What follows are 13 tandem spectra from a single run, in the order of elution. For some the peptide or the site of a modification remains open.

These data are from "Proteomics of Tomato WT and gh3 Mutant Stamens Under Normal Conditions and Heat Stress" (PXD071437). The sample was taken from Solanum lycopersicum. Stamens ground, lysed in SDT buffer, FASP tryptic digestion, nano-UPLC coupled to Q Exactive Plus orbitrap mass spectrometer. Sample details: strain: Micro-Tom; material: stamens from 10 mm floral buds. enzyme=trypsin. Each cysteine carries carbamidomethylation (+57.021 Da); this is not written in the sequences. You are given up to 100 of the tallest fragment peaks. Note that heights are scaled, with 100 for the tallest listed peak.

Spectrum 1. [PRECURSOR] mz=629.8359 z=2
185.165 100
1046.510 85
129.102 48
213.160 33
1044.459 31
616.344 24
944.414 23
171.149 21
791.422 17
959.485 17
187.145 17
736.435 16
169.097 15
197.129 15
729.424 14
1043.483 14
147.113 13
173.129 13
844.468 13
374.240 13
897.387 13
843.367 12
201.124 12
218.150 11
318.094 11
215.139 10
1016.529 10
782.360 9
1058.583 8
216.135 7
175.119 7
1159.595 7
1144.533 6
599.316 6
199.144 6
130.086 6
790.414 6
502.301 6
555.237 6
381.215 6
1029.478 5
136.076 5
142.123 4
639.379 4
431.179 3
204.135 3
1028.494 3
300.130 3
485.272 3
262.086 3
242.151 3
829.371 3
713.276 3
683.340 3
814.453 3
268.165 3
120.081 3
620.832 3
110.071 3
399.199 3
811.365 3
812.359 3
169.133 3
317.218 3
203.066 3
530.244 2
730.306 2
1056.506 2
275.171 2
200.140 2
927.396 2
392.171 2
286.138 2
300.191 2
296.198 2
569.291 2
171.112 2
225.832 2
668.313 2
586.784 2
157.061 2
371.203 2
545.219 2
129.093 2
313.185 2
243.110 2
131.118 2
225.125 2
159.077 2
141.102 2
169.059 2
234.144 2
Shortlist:
1. VLSDDINQGVAK (99%)
Bonds covered: 10 of 11; Source protein: alpha-glucan, water dikinase (GWD, A0A3Q7GCY1); Measured neutral mass: 1257.657 Da; Order not shown by the fragments: none
Annotation:
ion	m/z
a2	185.165
y10	1046.510
y1-H2O	129.102
b2	213.160
y6	616.344
y9	959.485
y7	729.424
y1	147.113
y4	374.240
y2-NH3	201.124
y2	218.150
int. SDD	318.094
y11	1159.595
y6-NH3	599.316
y1-NH3	130.086
y5	502.301
y10-NH3	1029.478
int. LSDD	431.179
y10-H2O	1028.494
int. NQG	300.130
y5-NH3	485.272
precursor-H2O++	620.832
int. NQGV	399.199
y3	317.218
int. SD	203.066
b5	530.244
y2-H2O	200.140
b3	300.191
int. VA	171.112
int. NQ	243.110
Apparently also in the isolation window: ITVTCNSTFSK (2+, m/z 629.31): b2 215.139, y2 234.144, y3 381.215, y5 569.291, y6 683.340, y7 843.367, y8 944.414, y9 1043.483, y10 1144.533

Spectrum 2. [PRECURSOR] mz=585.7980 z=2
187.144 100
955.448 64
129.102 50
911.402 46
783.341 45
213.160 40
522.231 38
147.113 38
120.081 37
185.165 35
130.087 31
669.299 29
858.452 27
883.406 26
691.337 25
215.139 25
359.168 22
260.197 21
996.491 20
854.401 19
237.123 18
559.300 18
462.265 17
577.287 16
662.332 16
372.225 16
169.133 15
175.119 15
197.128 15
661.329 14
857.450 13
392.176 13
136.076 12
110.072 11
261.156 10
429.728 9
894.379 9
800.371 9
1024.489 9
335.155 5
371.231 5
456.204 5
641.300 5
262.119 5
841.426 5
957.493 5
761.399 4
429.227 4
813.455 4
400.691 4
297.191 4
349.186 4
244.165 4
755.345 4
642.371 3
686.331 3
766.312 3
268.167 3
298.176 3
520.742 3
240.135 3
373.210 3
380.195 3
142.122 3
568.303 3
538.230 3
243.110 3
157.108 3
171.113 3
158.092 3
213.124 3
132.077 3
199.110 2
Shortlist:
1. RSDYFNQLK (99%)
Bonds covered: 6 of 8; Source protein: Adenylyl cyclase-associated protein (LOC101245702, A0A3Q7ETD2); Measured neutral mass: 1169.581 Da; Order not shown by the fragments: R1-D3
Annotation:
ion	m/z
y1-H2O	129.102
b7	911.402
b6	783.341
b4	522.231
y1	147.113
immonium F	120.081
y1-NH3	130.087
b5	669.299
a7	883.406
b3	359.168
y2	260.197
y8-H2O	996.491
precursor-NH3++	577.287
b6++	392.176
immonium Y	136.076
b7-NH3	894.379
b8	1024.489
b5++	335.155
y3-NH3	371.231
b7++	456.204
a6	755.345
b6-NH3	766.312

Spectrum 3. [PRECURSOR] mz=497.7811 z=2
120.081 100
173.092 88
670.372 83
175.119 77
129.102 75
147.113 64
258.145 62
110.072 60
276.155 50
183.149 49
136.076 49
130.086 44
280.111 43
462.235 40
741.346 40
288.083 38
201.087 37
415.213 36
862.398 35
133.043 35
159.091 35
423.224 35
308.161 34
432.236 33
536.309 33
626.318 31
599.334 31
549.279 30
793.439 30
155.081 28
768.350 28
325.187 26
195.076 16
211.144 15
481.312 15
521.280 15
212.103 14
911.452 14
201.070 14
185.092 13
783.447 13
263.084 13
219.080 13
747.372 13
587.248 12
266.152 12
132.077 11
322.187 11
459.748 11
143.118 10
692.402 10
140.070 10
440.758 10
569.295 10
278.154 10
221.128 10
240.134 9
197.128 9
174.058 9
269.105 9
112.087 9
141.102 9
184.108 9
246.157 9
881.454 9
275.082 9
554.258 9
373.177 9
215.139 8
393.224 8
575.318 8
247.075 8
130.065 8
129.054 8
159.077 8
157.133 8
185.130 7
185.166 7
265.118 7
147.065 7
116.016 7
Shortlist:
1. NPLAAIHMK (99%)
Bonds covered: 7 of 8; Source protein: Cytochrome b-c1 complex subunit 7 (LOC101262441, A0A3Q7IKC4); Measured neutral mass: 993.548 Da; Order not shown by the fragments: A5-I6
Annotation:
ion	m/z
y6	670.372
y1-H2O	129.102
y1	147.113
immonium H	110.072
y1-NH3	130.086
y3	415.213
b3-NH3	308.161
y5	599.334
b3	325.187
b2-NH3	195.076
b2	212.103
int. AIH	322.187
y8++	440.758
y2	278.154
a2	184.108
int. AAIH	393.224

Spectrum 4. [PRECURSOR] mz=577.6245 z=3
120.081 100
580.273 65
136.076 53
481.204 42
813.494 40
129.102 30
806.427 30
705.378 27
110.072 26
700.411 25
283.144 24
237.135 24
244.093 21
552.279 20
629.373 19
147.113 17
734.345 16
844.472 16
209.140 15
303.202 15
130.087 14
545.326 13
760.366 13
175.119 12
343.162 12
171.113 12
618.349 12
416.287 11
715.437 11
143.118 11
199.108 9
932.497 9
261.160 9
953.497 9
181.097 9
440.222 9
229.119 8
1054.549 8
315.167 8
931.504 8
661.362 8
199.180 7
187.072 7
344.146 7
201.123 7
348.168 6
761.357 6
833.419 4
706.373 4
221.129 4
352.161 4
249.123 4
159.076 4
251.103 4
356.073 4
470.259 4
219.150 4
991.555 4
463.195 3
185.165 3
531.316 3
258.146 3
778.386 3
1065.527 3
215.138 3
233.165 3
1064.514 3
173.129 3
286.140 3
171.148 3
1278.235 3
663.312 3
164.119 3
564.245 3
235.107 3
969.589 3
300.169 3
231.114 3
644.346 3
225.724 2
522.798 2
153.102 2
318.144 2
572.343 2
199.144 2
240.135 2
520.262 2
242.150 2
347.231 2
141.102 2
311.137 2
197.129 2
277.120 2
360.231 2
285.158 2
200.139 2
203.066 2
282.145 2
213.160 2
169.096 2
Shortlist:
1. HVEDVPTFTSSDLGVK (99%)
Bonds covered: 12 of 15; Measured neutral mass: 1729.852 Da; Order not shown by the fragments: H1-V2, E3-D4, G14-V15
Annotation:
ion	m/z
immonium F	120.081
b5	580.273
b4	481.204
y1-H2O	129.102
y8	806.427
y7	705.378
immonium H	110.072
b2	237.135
a5	552.279
y1	147.113
b14-H2O++	734.345
a2	209.140
y3	303.202
y1-NH3	130.087
b7-H2O	760.366
int. LG	171.113
y6	618.349
y4	416.287
int. LG-CO	143.118
int. PT	199.108
y9	953.497
int. PT-H2O	181.097
int. VE	229.119
y10	1054.549
int. VED	344.146
int. VE-CO	201.123
b3-H2O	348.168
int. TF-CO	221.129
int. TF	249.123
b4-H2O	463.195
y5	531.316
int. DLG	286.140
int. TF-H2O	231.114
int. VP	197.129
int. SD	203.066

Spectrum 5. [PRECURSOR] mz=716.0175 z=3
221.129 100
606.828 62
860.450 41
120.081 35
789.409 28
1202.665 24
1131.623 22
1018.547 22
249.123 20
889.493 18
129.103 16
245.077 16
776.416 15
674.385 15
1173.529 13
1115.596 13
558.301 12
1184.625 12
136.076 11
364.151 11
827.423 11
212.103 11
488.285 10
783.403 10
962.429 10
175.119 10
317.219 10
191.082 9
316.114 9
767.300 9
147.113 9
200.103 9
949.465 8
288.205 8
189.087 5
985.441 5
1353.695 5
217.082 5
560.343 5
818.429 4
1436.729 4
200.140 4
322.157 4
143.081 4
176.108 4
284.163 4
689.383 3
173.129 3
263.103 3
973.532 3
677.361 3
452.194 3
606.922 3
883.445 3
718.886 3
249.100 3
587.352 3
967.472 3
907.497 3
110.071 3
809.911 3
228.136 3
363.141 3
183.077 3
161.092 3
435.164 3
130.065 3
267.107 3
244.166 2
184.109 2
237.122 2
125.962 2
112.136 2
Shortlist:
1. STLNMDKGDPNIADSVAELR (99%)
Bonds covered: 10 of 19; Source protein: Uncharacterized protein (A0A3Q7HFK3); Measured neutral mass: 2145.031 Da; Order not shown by the fragments: S1-T2, L3-D9, P10-N11, A17-E18
Annotation:
ion	m/z
y8	860.450
y7	789.409
y6	674.385
b11	1173.529
y11	1184.625
y4	488.285
b9	962.429
y1	175.119
y2	288.205
b2	189.087
b3-H2O	284.163
y9	973.532
y5	587.352
a2	161.092

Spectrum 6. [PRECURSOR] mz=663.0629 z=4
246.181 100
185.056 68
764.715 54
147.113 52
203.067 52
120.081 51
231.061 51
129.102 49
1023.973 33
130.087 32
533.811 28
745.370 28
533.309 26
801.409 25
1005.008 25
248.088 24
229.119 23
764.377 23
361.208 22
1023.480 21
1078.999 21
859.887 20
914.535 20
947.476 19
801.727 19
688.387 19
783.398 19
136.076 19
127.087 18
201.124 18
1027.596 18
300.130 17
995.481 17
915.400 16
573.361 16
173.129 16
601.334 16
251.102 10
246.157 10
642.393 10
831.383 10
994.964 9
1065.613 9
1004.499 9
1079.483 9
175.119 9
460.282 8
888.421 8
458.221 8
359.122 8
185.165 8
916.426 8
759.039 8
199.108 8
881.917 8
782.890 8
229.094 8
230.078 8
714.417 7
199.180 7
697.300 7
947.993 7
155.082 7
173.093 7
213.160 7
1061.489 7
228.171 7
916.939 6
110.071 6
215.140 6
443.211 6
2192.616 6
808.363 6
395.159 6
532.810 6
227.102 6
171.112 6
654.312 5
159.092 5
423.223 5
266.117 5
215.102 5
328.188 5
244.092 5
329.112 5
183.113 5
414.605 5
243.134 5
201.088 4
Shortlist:
1. DDQGPENSNKYDRDDLVDLVDVK (99%)
Bonds covered: 12 of 22; Source protein: Indole-3-acetic acid-amido synthetase GH3.6 (GH3-17, A0A3Q7HC23); Measured neutral mass: 2648.222 Da; Order not shown by the fragments: P5-E6, S8-K10, Y11-V17
Annotation:
ion	m/z
y2	246.181
y20+++ 13C	764.715
y1	147.113
a2	203.067
b2	231.061
y1-H2O	129.102
y1-NH3	130.087
y19+++	745.370
y20+++	764.377
y3	361.208
y16++	947.476
y6	688.387
immonium Y	136.076
y5	573.361
y17++	1004.499
y4	460.282
b3	359.122
y13++	782.890
y2-H2O	228.171
int. DDLV	443.211
int. DLV	328.188

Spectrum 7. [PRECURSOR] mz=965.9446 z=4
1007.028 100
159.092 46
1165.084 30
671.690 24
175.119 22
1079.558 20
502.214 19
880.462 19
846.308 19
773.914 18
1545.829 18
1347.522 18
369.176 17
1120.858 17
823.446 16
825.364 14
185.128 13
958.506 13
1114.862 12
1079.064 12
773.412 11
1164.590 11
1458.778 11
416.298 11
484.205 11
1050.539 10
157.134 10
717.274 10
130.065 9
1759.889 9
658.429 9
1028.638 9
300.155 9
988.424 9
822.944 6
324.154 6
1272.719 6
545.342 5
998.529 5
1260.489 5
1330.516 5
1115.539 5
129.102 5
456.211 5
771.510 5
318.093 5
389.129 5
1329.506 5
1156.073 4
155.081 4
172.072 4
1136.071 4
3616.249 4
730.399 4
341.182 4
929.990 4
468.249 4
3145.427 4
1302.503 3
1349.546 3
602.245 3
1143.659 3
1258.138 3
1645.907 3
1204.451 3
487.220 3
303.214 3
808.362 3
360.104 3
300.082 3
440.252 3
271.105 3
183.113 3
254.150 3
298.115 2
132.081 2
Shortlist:
1. LADSDPPEYDDEWGNGSPGVDVSGEEDEKLLELKR (99%)
Bonds covered: 26 of 34; Source protein: Plastid lipid-associated protein/fibrillin conserved domain-containing protein (LOC101266439, A0A3Q7HRQ8); Measured neutral mass: 3859.749 Da; Order not shown by the fragments: L1-A2, S4-D5, P6-E8, D10-E12, G24-E25, E28-K29
Annotation:
ion	m/z
y18++	1007.028
immonium W	159.092
y22++ 13C	1165.084
y18+++	671.690
y1	175.119
y20++ 13C	1079.558
b5	502.214
y15++	880.462
y13++ 13C	773.914
y13	1545.829
b12	1347.522
b4-H2O	369.176
b8	825.364
b2	185.128
y17++	958.506
y20++	1079.064
y13++	773.412
y22++	1164.590
y12	1458.778
y3	416.298
b5-H2O	484.205
y19++	1050.539
a2	157.134
int. PPEYDD	717.274
y15	1759.889
y5	658.429
y8	1028.638
b3	300.155
b9	988.424
y14++	822.944
int. PPE	324.154
y10	1272.719
y4	545.342
b12-H2O 13C	1330.516
y6	771.510
int. DSD	318.093
int. ADSD	389.129
b12-H2O	1329.506
y22-NH3++	1156.073
int. PG	155.081
int. GN	172.072
y21++	1136.071
int. SPGV	341.182
y16++	929.990
int. PGVDV	468.249
int. PPEYD	602.245
y9	1143.659
int. PPEY	487.220
y2	303.214
int. DDE	360.104
int. DSD-H2O	300.082
int. PGV	254.150

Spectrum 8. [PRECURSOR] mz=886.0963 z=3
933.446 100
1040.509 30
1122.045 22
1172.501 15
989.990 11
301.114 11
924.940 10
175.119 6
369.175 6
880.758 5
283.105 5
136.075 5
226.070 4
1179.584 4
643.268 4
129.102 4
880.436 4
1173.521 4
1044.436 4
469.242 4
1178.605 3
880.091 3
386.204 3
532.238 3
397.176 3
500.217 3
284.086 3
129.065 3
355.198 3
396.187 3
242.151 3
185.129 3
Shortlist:
1. QGDIYTIPAGSAFYLENRNENQR (90%)
Bonds covered: 6 of 22; Source protein: Cupin type-1 domain-containing protein (LOC101260540, A0A3Q7H3C7); Measured neutral mass: 2655.267 Da; Order not shown by the fragments: Q1-D3, P8-Q22
Annotation:
ion	m/z
y16++	933.446
y18++	1040.509
y19++	1122.045
y17++	989.990
b3	301.114
y16-NH3++	924.940
y1	175.119
b3-H2O	283.105
immonium Y	136.075
precursor-H2O+++	880.091
b4-NH3	397.176
b3-NH3	284.086
int. AG	129.065
b4-H2O	396.187

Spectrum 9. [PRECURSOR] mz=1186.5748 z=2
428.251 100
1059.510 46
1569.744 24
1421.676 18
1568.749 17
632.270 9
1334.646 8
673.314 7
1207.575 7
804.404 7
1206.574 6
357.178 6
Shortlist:
1. SLSSSTQIFSGAFPQNYEPPSK (90%)
Bonds covered: 6 of 21; Measured neutral mass: 2371.135 Da; Order not shown by the fragments: S1-I8, G11-A12, P14-E18, P19-K22
Annotation:
ion	m/z
y4	428.251
y9	1059.510
y14 13C	1569.744
y13	1421.676
y14	1568.749
int. PQNYE	632.270
y12	1334.646
b7-H2O	673.314
y10 13C	1207.575
b8	804.404
y10	1206.574
b4-H2O	357.178

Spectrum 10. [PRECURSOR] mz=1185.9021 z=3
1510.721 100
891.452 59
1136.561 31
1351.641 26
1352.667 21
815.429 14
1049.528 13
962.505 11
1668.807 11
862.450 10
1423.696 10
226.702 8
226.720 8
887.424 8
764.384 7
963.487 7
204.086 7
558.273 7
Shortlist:
1. NSDKLSAVGVGDGDLVMMVSSAASQSSAPANDLSFK (60%)
Measured neutral mass: 3554.684 Da
Annotation:
ion	m/z
b16-NH3	1510.721
y8	891.452
y11	1136.561
y13	1351.641
b8	815.429
y10	1049.528
y9	962.505
y34-H2O++	1668.807
b16++	764.384

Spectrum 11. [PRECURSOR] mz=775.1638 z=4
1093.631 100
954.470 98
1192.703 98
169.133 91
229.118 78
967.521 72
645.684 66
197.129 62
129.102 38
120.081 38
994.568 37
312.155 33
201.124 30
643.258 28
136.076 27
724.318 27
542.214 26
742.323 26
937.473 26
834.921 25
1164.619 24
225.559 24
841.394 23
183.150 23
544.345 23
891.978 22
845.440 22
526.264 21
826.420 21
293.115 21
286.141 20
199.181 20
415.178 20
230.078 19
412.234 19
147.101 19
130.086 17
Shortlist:
1. IDGEPWKQPLPVDDDTVVVEIAHLGQVK (90%)
Bonds covered: 11 of 27; Source protein: Diacylglycerol kinase (LOC101257014, A0A3Q7ICL0); Measured neutral mass: 3096.626 Da; Order not shown by the fragments: I1-D2, P5-K7, P11-V17, E20-H23, L24-K28
Annotation:
ion	m/z
y10	1093.631
b8	954.470
y11	1192.703
int. PV-CO	169.133
b2	229.118
y18++	967.521
int. PV	197.129
y1-H2O	129.102
y9	994.568
int. PVD	312.155
a2	201.124
int. PVDDDT	643.258
b10	1164.619
y5	544.345
b9++	526.264
b7	826.420
b3	286.141
b4	415.178
int. PWK	412.234
y1-NH3	130.086

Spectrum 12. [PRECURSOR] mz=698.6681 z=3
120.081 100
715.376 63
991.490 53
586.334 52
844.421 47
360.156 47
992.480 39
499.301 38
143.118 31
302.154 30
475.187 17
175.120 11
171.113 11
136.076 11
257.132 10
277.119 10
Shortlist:
1. GIMVEDPFDVFEESPQVR (90%)
Bonds covered: 8 of 17; Source protein: AGO4A (AGO4A, K4AT92); Measured neutral mass: 2092.982 Da; Order not shown by the fragments: G1-I2, V4-V10, P15-V17
Annotation:
ion	m/z
immonium F	120.081
y6	715.376
y8	991.490
y5	586.334
y7	844.421
int. DPF	360.156
y4	499.301
a2	143.118
b3	302.154
int. MVED	475.187
y1	175.120
b2	171.113
int. FE	277.119

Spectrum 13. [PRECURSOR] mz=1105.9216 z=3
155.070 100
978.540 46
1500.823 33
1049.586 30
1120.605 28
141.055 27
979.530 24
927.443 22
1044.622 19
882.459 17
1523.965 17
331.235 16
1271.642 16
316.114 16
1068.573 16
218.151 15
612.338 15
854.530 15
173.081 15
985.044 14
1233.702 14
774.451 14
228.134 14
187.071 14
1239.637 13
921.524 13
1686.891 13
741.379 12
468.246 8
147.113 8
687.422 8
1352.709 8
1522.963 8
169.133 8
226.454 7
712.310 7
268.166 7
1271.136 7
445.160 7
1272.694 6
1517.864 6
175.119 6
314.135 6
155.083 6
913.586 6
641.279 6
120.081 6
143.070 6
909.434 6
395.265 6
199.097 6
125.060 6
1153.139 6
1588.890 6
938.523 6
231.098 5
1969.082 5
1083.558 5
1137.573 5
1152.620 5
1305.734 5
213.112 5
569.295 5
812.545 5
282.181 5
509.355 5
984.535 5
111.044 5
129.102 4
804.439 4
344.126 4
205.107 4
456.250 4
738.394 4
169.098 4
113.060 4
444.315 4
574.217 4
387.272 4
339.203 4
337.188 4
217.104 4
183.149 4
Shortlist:
1. GVAIDGVEGEPLTLTETVTEAIAAGFSGWLLAK (99%)
Bonds covered: 17 of 32; Source protein: Alpha-D-phosphohexomutase alpha/beta/alpha domain-containing protein (A0A3Q7FUW8); Measured neutral mass: 3314.743 Da; Order not shown by the fragments: G1-A3, I4-D5, G6-V7, G9-E10, P11-L12, T13-A21, G28-W29
Annotation:
ion	m/z
y9	978.540
y10	1049.586
y11	1120.605
b10	927.443
y3	331.235
int. EGE	316.114
y2	218.151
b7	612.338
y12	1233.702
y7	774.451
b3	228.134
y8	921.524
b8	741.379
y1	147.113
y6	687.422
y26++	1352.709
immonium F	120.081
b10-H2O	909.434
b12	1137.573
a2	129.102
b5	456.250
y4	444.315